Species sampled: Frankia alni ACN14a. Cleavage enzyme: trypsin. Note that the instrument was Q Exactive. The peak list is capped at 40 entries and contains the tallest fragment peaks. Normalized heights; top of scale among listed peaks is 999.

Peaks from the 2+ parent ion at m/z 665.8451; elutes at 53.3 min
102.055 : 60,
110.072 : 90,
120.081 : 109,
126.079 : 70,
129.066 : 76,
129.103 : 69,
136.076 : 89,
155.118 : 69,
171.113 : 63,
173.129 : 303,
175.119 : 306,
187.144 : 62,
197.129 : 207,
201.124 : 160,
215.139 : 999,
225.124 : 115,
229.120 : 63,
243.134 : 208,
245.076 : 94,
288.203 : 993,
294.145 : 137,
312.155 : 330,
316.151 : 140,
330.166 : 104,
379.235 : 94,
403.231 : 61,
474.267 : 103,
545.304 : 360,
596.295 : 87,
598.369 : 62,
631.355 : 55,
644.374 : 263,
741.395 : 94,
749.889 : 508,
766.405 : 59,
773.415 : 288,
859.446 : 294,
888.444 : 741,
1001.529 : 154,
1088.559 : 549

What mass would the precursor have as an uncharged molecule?
1329.676 Da [(m/z − 1.00728) × 2].

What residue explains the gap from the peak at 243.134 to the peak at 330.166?
For a gap of 87.032, the match is serine (S), with residue mass 87.032.

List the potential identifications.
#1 EISIDEVAADIR, 0.99

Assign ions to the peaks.
a2 at 215.139, y2 at 288.203, y8 at 888.444, y10 at 1088.559, y5 at 545.304, b3-H2O at 312.155, y1 at 175.119, int(IS-CO) at 173.129, y7 at 773.415, y6 at 644.374, b2 at 243.134, int(IS) at 201.124, y9 at 1001.529, int(SID) at 316.151, b2-H2O at 225.124, b3 at 330.166, y4 at 474.267, int(DE) at 245.076, int(ID) at 229.120, int(VA) at 171.113, y3 at 403.231, a1 at 102.055

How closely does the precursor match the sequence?
That is an error of -1.5 ppm, since the calculated m/z is 665.8461.